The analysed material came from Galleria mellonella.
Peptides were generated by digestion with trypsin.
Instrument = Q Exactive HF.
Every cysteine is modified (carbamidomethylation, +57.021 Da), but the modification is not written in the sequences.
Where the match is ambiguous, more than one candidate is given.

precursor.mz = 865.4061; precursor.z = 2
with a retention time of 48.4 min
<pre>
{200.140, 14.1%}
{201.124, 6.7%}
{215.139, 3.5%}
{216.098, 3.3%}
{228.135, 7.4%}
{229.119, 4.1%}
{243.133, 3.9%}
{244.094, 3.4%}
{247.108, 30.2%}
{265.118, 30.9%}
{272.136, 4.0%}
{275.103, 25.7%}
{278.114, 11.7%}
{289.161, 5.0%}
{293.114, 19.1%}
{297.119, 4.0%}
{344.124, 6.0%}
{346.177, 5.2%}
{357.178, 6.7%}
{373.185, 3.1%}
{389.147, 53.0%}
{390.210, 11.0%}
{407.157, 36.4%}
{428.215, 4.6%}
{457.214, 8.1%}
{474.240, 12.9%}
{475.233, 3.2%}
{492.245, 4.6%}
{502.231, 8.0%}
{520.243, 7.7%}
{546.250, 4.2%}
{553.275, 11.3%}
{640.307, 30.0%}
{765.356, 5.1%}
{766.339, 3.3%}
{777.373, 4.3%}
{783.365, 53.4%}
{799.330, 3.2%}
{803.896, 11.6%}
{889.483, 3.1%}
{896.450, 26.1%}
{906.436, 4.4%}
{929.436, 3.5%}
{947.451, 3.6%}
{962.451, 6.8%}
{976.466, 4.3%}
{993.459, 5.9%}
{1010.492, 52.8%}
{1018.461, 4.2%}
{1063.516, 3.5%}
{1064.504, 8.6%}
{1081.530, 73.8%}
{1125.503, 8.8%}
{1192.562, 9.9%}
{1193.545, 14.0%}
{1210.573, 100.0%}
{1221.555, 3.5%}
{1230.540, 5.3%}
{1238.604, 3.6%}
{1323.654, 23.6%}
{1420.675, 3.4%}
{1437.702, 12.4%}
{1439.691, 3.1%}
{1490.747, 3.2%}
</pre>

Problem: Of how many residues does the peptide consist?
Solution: 14 residues long.

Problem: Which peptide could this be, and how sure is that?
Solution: EYNIEANIE[Methyl]SYTNR
Conf.: 0.90

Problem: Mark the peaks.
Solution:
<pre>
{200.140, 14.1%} NI-CO internal
{201.124, 6.7%} unknown
{215.139, 3.5%} IE-CO internal
{216.098, 3.3%} TN internal
{228.135, 7.4%} NI internal
{229.119, 4.1%} unknown
{243.133, 3.9%} IE internal
{244.094, 3.4%} unknown
{247.108, 30.2%} unknown
{265.118, 30.9%} a2
{272.136, 4.0%} y2-NH3
{275.103, 25.7%} b2-H2O
{278.114, 11.7%} YN internal
{289.161, 5.0%} y2
{293.114, 19.1%} b2
{297.119, 4.0%} unknown
{344.124, 6.0%} unknown
{346.177, 5.2%} unknown
{357.178, 6.7%} NIE internal
{373.185, 3.1%} y3-NH3
{389.147, 53.0%} b3-H2O
{390.210, 11.0%} y3
{407.157, 36.4%} b3
{428.215, 4.6%} NIEA internal
{457.214, 8.1%} unknown
{474.240, 12.9%} unknown
{475.233, 3.2%} unknown
{492.245, 4.6%} a4
{502.231, 8.0%} b4-H2O
{520.243, 7.7%} b4
{546.250, 4.2%} unknown
{553.275, 11.3%} y4
{640.307, 30.0%} y5
{765.356, 5.1%} y6-H2O
{766.339, 3.3%} y6-NH3
{777.373, 4.3%} unknown
{783.365, 53.4%} y6
{799.330, 3.2%} unknown
{803.896, 11.6%} unknown
{889.483, 3.1%} unknown
{896.450, 26.1%} y7
{906.436, 4.4%} unknown
{929.436, 3.5%} b8-H2O
{947.451, 3.6%} b8
{962.451, 6.8%} unknown
{976.466, 4.3%} unknown
{993.459, 5.9%} y8-NH3
{1010.492, 52.8%} y8
{1018.461, 4.2%} unknown
{1063.516, 3.5%} y9-H2O
{1064.504, 8.6%} y9-NH3
{1081.530, 73.8%} y9
{1125.503, 8.8%} unknown
{1192.562, 9.9%} y10-H2O
{1193.545, 14.0%} y10-NH3
{1210.573, 100.0%} y10
{1221.555, 3.5%} unknown
{1230.540, 5.3%} unknown
{1238.604, 3.6%} unknown
{1323.654, 23.6%} y11
{1420.675, 3.4%} y12-NH3
{1437.702, 12.4%} y12
{1439.691, 3.1%} unknown
{1490.747, 3.2%} unknown
</pre>

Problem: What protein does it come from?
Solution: Hexamerin S (HexS, A0A3G1T1T9), residues 63 to 76.

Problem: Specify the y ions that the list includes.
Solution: y2, y3, y4, y5, y6, y7, y8, y9, y10, y11 and y12.

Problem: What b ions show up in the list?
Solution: b2, b3, b4 and b8.

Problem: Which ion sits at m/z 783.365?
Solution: The annotation at m/z 783.365 is y6, which stands for the last 6 residues (ESYTNR), charge 1+.